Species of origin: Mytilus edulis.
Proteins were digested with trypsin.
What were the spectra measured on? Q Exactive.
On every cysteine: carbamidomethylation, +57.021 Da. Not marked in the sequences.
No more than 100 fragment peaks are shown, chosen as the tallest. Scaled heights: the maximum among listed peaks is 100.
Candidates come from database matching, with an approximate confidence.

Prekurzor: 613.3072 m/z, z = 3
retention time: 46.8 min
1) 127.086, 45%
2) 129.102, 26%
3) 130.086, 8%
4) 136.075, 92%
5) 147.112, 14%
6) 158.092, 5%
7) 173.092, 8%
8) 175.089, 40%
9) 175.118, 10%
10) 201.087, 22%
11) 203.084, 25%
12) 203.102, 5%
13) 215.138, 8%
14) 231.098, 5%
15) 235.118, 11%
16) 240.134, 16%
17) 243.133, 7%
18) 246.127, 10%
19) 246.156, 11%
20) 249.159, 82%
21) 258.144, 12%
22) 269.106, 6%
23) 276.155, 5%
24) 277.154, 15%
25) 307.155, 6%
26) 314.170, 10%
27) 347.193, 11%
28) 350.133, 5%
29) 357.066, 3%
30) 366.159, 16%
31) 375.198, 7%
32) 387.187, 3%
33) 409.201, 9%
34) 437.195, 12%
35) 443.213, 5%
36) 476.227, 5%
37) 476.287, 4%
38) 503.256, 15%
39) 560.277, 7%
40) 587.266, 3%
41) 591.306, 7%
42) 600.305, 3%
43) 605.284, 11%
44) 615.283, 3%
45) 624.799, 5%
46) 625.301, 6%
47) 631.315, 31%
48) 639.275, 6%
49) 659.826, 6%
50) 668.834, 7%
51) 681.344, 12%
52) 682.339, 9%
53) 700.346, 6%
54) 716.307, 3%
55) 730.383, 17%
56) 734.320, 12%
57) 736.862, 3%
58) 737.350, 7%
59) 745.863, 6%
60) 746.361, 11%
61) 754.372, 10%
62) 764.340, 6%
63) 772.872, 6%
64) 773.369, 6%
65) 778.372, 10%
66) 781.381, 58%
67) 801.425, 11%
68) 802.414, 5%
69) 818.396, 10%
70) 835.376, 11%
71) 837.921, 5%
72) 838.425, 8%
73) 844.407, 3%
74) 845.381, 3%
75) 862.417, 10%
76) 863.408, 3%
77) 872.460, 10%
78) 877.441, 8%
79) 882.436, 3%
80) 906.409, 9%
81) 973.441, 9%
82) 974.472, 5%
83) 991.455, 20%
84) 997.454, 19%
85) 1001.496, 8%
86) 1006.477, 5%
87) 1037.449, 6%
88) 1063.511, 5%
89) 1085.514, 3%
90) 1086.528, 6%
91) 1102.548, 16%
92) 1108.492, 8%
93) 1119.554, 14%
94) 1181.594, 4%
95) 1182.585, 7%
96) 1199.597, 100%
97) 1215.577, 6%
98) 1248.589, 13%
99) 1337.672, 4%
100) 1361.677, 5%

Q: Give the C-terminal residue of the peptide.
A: Lysine [K].

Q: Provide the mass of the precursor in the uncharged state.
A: 1836.900 Da, where the mass equals 3 times (m/z − 1.00728).

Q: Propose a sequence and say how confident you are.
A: YIAEIEKEKEEEAEK (prob. 99%)

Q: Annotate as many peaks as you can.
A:
147.11 y1
276.16 y2
347.19 y3
476.23 y4
605.28 y5
734.32 y6
862.42 y7
991.46 y8
1119.55 y9
560.28 y9 2+
1248.59 y10
624.80 y10 2+
1361.68 y11
681.34 y11 2+
745.86 y12 2+
781.38 y13 2+
837.92 y14 2+
277.15 b2
746.36 b12 2+
129.10 y1-H2O
130.09 y1-NH3
258.14 y2-H2O
587.27 y5-H2O
716.31 y6-H2O
844.41 y7-H2O
845.38 y7-NH3
973.44 y8-H2O
736.86 y12-H2O 2+
737.35 b12-H2O 2+
772.87 b13-H2O 2+
773.37 b13-NH3 2+
249.16 a2
314.17 int IAE
387.19 int EKE
443.21 int AEIE
136.08 imm Y
625.30 y10 2+ isotope
838.43 y14 2+ isotope

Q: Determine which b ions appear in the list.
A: b2 and b12.

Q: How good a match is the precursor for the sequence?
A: The calculated m/z is 613.3070, so the error is +0.3 ppm.

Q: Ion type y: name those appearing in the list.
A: y1, y2, y3, y4, y5, y6, y7, y8, y9, y10, y11, y12, y13 and y14.

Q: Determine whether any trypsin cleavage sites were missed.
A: Uncut after K7 and K9; total 2.